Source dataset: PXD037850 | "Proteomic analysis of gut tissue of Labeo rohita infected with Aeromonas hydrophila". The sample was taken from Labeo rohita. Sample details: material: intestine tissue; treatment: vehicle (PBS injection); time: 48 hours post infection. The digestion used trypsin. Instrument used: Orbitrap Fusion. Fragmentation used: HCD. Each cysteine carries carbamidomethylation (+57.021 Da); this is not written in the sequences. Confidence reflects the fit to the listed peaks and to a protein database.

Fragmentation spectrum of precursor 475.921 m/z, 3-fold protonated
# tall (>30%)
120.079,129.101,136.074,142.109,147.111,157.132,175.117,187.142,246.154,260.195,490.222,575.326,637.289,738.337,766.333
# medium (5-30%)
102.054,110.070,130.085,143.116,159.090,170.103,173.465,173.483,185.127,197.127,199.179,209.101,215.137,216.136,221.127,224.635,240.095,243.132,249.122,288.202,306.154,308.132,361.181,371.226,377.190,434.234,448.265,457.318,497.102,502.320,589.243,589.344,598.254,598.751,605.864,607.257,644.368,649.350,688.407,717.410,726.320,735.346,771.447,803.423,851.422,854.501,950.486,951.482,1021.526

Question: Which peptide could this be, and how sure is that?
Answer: VPAHAVITFEDAR
Probability correct: 99%
Could also be: none in contention

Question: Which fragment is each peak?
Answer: y1 (175.117); y2 (246.154); y3 (361.181); y4 (490.222); y5 (637.289); y6 (738.337); y7 (851.422); y8 (950.486); y9 (1021.526); b2 (197.127); b6 (575.326); b7 (688.407); b8-H2O (771.447); internal PAH (306.154); internal PAHA (377.190); internal PAHAVI (589.344); imm E (102.054); imm H (110.070); imm F (120.079); y8 13C (951.482)

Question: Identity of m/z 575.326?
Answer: Peak at m/z 575.326, assigned b6: the first 6 residues (VPAHAV), charge 1+.

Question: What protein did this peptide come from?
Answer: Serotransferrin (H4Q32_003929, A0ABQ8MX81), residues 474 to 486 (not unique: other genes encoding it, 2).

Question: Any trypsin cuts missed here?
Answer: No, none.

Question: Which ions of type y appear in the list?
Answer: y1, y2, y3, y4, y5, y6, y7, y8 and y9.